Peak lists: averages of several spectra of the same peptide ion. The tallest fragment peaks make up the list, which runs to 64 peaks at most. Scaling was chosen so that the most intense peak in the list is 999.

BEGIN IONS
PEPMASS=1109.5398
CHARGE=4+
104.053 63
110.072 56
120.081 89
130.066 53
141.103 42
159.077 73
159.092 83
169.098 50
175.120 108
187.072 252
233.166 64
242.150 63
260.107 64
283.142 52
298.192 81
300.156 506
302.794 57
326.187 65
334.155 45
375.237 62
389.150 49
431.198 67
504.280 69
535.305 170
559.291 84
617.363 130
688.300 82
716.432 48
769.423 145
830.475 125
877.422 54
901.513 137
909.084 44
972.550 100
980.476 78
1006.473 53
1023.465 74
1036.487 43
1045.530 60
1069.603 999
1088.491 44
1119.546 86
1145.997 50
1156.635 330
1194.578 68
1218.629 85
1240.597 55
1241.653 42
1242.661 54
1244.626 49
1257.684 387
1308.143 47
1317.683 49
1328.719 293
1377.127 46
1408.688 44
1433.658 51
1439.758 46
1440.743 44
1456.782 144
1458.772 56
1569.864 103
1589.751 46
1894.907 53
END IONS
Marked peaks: 175.120 = y1, 375.237 = y3, 504.280 = y4, 617.363 = y5, 716.432 = y6, 830.475 = y7, 901.513 = y8, 972.550 = y9, 1069.603 = y10, 535.305 = y10 2+, 1156.635 = y11, 1257.684 = y12, 1328.719 = y13, 1456.782 = y14, 1569.864 = y15, 187.072 = b2, 300.156 = b3, 431.198 = b4, 688.300 = b6, 1433.658 = b23 2+, 1036.487 = b25 3+, 1589.751 = b26 2+, 1439.758 = y14-NH3, 159.077 = a2, 141.103 = int(PA-CO), 169.098 = int(PA), 242.150 = int(LQ), 260.107 = int(MQ), 334.155 = int(WF), 389.150 = int(MQE), 104.053 = imm. M, 110.072 = imm. H, 120.081 = imm. F, 159.092 = imm. W, 1440.743 = y14-NH3 iso1
Ranked matches: {"DALMQEYDDKWHQ[Deamidated]N[Deamidated]GLVMDKWFILQATSPAANVLETVR": "90%", "DALMQ[Deamidated]EYDDKWHQN[Deamidated]GLVMDKWFILQATSPAANVLETVR": "10%"}
Theoretical neutral mass: 4434.1301 Da
Intensity explained: 74%
Backbone bonds with an ion: 18 of 37
Protein match: Aminopeptidase N (pepN, P04825)
Protein's organism: Escherichia coli
Residues whose order the peaks leave open: D1-A2, Q5-E6, Y7-I23, T36-V37

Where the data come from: Source organism: Escherichia coli. Fragmentation method: HCD.